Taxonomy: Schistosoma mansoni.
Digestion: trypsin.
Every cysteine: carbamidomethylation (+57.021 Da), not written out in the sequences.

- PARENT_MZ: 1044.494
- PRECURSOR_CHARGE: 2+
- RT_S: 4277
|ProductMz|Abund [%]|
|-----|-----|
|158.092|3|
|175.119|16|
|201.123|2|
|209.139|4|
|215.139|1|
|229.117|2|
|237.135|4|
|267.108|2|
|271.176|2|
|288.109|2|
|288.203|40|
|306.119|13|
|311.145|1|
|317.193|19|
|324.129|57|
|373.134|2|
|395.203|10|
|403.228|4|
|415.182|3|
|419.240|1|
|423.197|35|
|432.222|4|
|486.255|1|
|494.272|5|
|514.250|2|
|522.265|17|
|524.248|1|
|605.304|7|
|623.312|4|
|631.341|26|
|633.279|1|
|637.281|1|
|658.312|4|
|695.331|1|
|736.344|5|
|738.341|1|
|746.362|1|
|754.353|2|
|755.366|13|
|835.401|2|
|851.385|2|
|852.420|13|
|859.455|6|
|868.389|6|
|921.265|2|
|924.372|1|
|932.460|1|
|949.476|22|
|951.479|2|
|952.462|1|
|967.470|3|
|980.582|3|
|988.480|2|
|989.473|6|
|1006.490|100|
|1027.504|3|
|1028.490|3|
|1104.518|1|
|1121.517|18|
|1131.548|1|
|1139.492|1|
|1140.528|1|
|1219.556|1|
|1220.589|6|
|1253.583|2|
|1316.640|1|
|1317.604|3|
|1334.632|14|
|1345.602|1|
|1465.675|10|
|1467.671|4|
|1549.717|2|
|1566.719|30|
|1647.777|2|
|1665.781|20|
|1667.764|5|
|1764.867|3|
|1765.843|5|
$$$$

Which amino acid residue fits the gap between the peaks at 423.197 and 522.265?
The interval measures 99.068 and matches valine (V), residue mass 99.068.

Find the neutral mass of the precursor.
Applying (m/z − 1.00728) × 2 yields 2086.973 Da.

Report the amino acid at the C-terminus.
Arginine, R.

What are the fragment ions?
1006.490: y10
324.129: b3
423.197: b4
1566.719: y15
949.476: y9
1665.781: y16
317.193: y3
1121.517: y11
522.265: b5
175.119: y1
1334.632: y13
852.420: y8
755.366: y7
306.119: b3-H2O
395.203: a4
1465.675: y14
605.304: b6-H2O
1220.589: y12
989.473: y10-NH3
868.389: b8
736.344: b7-H2O
494.272: a5
623.312: b6
432.222: y4
658.312: y6
237.135: internal HV
209.139: internal HV-CO
1764.867: y17
158.092: y1-NH3
967.470: b9
1317.604: y13-NH3
988.480: y10-H2O
201.123: internal VT
754.353: b7
835.401: y8-NH3
1647.777: y16-H2O
267.108: internal EH
738.341: y7-NH3

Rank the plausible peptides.
1. GEHVVTMNVDGPPPPEDAAR (0.99)

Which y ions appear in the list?
y1, y3, y4, y6, y7, y8, y9, y10, y11, y12, y13, y14, y15, y16 and y17.

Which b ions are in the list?
b3, b4, b5, b6, b7, b8 and b9.

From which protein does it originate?
Sm protein B (G4VKW3), residues 75 to 94.